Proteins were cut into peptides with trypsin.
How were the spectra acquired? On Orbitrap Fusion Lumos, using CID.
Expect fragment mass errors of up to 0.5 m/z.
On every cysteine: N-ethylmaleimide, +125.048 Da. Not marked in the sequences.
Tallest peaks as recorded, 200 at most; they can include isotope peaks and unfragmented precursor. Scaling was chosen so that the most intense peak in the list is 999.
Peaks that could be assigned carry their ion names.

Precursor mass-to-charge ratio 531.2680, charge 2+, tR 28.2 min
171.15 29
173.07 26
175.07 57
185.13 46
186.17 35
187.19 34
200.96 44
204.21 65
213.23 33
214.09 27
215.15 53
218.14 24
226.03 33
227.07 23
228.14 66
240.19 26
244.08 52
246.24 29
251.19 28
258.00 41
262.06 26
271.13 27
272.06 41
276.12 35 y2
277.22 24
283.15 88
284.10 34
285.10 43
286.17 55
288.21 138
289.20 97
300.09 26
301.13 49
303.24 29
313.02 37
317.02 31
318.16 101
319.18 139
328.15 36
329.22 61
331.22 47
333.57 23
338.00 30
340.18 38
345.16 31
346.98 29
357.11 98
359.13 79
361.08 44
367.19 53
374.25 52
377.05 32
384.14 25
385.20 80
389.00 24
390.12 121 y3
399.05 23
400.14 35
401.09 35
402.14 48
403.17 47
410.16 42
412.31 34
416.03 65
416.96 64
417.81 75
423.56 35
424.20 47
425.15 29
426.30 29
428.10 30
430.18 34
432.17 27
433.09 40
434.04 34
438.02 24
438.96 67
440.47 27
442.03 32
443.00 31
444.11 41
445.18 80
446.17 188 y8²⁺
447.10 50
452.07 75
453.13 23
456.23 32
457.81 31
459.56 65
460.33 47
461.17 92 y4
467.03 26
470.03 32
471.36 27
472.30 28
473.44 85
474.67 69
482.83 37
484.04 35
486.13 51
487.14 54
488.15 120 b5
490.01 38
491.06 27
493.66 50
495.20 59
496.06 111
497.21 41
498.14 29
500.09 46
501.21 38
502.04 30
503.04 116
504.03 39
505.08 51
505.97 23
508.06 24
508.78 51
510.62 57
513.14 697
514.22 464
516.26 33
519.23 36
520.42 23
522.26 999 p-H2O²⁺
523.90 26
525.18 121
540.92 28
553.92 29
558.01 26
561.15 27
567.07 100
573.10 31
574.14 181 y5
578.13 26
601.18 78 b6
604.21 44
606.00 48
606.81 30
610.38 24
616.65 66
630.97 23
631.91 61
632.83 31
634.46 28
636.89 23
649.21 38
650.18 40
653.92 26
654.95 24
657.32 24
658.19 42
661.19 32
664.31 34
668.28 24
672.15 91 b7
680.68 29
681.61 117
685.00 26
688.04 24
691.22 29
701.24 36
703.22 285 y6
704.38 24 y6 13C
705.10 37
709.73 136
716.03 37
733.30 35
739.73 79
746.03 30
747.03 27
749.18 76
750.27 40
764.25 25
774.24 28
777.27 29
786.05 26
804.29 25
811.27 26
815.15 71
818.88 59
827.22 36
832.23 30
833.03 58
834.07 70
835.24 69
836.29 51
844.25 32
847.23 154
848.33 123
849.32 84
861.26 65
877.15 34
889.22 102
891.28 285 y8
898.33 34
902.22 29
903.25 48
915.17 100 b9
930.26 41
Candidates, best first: {"GLGMELANEK": "very high"}
PTMs: none
Calculated mass: 1060.5223 Da
Precursor mass error: -0.8 ppm
Matched intensity: 21%
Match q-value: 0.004
Termini: one end was not made by the enzyme